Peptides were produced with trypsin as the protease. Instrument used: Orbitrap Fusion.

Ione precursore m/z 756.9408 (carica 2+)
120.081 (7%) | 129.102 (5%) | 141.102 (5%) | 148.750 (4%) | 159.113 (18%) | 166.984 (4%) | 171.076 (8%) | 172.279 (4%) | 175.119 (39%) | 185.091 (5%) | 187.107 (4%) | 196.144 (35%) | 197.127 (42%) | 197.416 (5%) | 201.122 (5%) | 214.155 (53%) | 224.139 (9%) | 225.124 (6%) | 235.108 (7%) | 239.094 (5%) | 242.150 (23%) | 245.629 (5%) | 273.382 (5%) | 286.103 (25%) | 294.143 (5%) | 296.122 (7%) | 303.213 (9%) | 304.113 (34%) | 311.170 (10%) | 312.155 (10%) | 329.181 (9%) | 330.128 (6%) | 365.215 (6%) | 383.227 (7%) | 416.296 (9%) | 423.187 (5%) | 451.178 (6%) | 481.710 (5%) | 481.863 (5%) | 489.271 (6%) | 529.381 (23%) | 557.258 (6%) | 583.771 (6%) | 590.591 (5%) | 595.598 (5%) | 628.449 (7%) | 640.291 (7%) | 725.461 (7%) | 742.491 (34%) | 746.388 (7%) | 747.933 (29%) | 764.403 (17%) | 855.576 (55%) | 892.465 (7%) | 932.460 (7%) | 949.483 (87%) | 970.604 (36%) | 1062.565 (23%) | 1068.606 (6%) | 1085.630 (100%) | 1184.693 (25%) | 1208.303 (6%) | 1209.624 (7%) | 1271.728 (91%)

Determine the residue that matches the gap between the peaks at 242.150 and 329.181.
The match is serine (S): gap 87.031, residue mass 87.032.

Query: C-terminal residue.
Arginine, written R.

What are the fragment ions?
159.11 -> int SV-CO, 175.12 -> y1, 187.11 -> int SV, 201.12 -> int LS, 214.16 -> a2, 224.14 -> b2-H2O, 225.12 -> b2-NH3, 242.15 -> b2, 303.21 -> y2, 311.17 -> b3-H2O, 312.16 -> b3-NH3, 329.18 -> b3, 330.13 -> int VDD, 416.30 -> y3, 529.38 -> y4, 628.45 -> y5, 640.29 -> b6-H2O, 725.46 -> y6-NH3, 742.49 -> y6, 747.93 -> parent-H2O++, 855.58 -> y7, 970.60 -> y8, 1068.61 -> y9-NH3, 1085.63 -> y9, 1184.69 -> y10, 1271.73 -> y11

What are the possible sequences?
1) QLSVDDLNVLIKR	confident

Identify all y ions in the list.
y1, y2, y3, y4, y5, y6, y7, y8, y9, y10 and y11.

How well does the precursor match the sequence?
m/z calculated: 756.9408. Resulting error: -0.1 ppm.

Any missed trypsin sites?
Yes, 1; the enzyme did not cut after K12.

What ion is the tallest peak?
It is y9 at m/z 1085.630: the last 9 residues (DDLNVLIKR), charge 1+.